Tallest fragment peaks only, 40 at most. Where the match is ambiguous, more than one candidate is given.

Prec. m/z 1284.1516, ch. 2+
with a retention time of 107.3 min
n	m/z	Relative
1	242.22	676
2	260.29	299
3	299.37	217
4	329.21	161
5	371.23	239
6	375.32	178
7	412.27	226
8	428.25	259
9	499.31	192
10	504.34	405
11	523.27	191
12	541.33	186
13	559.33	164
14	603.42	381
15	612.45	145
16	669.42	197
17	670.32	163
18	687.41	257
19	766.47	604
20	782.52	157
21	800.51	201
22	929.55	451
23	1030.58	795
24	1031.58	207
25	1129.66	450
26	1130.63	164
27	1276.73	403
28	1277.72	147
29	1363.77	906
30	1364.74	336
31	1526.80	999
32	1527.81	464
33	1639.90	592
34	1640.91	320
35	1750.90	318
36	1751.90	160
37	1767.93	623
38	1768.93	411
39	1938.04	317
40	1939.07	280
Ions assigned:
260.29 → y2 +LK
375.32 → y3 +D
504.34 → y4 +E
603.42 → y5 +V
766.47 → y6 +Y
929.55 → y7 +Y
1030.58 → y8 +T
1129.66 → y9 +V
1276.73 → y10 +F
1363.77 → y11 +S
1526.80 → y12 +Y
1639.90 → y13 +L
1767.93 → y14 +Q
1938.04 → y16 +GI
242.22 → b2 +IQ
329.21 → b3 +S
687.41 → b7
800.51 → b8 +I
1750.90 → y14-NH3
412.27 → b4-H2O
612.45 → b6-H2O
669.42 → b7-H2O
782.52 → b8-H2O
1031.58 → y8 M+1
1130.63 → y9 M+1
1277.72 → y10 M+1
1364.74 → y11 M+1
1527.81 → y12 M+1
1640.91 → y13 M+1
1751.90 → y14-NH3 M+1
1768.93 → y14 M+1
1939.07 → y16 M+1
Top hit: IQSTAEGIQLYSFVTYYVEDLK
P(correct): 0.98
Modifications: none; Chemical formula: C119H179N25O38; Calculated monoisotopic mass: 2566.2843 Da; Explained intensity: 88%; Cleavages seen: 17 of 21; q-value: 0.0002; From protein: Myomesin-1 (MYOM1, P52179); Location: 1468-1489; Species: Homo sapiens; Observed mass: 2566.289 Da; Order taken from the database: I1-Q2, T4-E6, L21-K22

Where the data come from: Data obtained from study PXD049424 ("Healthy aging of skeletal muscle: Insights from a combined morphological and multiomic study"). The sample material stems from Homo sapiens. The sample: material: skeletal muscle biopsy; clinical group: healthy (no neuromuscular disorder); extract: whole tissue protein lysate, tryptic digest. The peptides result from digestion with trypsin. Spectra from Orbitrap Fusion Lumos, fragmentation method HCD. Fragment masses are of low resolution, good to about 0.5 m/z.